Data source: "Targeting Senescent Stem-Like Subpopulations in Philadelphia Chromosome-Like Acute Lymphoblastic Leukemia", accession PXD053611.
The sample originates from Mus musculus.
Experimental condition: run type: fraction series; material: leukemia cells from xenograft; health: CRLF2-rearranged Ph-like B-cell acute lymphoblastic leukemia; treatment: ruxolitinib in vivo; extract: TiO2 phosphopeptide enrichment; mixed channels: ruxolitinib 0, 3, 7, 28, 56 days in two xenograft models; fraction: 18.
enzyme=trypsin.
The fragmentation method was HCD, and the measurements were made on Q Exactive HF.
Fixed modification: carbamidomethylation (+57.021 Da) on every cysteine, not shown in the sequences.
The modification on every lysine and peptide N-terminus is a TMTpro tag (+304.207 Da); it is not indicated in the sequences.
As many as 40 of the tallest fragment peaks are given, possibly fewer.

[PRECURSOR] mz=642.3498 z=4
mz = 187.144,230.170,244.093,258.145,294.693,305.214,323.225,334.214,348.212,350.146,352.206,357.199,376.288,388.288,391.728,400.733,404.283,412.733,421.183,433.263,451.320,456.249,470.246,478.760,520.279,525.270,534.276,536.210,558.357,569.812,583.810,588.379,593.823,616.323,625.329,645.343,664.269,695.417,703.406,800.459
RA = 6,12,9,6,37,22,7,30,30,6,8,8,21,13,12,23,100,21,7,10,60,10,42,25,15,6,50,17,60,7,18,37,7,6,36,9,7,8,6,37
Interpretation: VPGHEDQVTISGLEPDHK
Estimated probability: 99%
Modifications: only the fixed ones
Chemical formula: C100[13C]14H182N26[15N]4O36
Calculated monoisotopic mass: 2565.3684 Da
Mass error: +0.7 ppm
Matched intensity: 83%
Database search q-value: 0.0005
Precursor neutral mass: 2565.370 Da
Stretches of unproven order: P2-G3, T9-I10, S11-E14
Peaks accounted for:
| m/z | ion |
|---|---|
| 244.093 | internal-DQ |
| 258.145 | internal-ISG |
| 294.693 | y2^2+ |
| 305.214 | intact tag |
| 348.212 | b4^2+ |
| 350.146 | internal-PDH |
| 352.206 | y3^2+ |
| 376.288 | a1 |
| 391.728 | y4-18^2+ |
| 400.733 | y4^2+ |
| 404.283 | b1 |
| 412.733 | b5^2+ |
| 421.183 | internal-PGHE |
| 451.320 | y1 |
| 456.249 | y5-18^2+ |
| 470.246 | b6^2+ |
| 525.270 | b7-18^2+ |
| 534.276 | b7^2+ |
| 536.210 | internal-PGHED |
| 558.357 | b3 |
| 583.810 | b8^2+ |
| 588.379 | y2 |
| 593.823 | y8^2+ |
| 625.329 | b9-18^2+ |
| 664.269 | internal-PGHEDQ |
| 695.417 | b4 |
| 703.406 | y3 |
| 800.459 | y4 |